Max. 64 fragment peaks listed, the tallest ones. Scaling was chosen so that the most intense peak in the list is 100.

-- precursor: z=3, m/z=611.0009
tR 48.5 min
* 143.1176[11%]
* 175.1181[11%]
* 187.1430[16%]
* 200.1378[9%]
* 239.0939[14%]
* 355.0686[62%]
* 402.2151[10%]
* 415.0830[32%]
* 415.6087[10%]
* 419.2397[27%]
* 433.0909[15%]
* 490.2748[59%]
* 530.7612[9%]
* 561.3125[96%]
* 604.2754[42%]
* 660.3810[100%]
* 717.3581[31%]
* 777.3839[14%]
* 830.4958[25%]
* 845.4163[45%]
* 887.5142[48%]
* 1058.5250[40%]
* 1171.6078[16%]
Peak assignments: [(175.1181, "y1"), (419.2397, "y3"), (490.2748, "y4"), (561.3125, "y5"), (660.3810, "y6"), (830.4958, "y8"), (887.5142, "y9"), (604.2754, "b6"), (717.3581, "b7"), (845.4163, "b8"), (1058.5250, "b11"), (1171.6078, "b12"), (402.2151, "y3-NH3")]
Peptide: KGGMTEIQVGGIVAAPFR
Confidence in the match: 99%
Modifications: none; Calculated mass: 1829.9822 Da; Intensity explained: 74%; Bond coverage: 11 of 17; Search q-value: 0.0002

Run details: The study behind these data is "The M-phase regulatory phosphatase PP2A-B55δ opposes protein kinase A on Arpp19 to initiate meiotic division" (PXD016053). Sample organism: Xenopus laevis. Proteins were proteolysed with trypsin. MS instrument: Q Exactive Plus.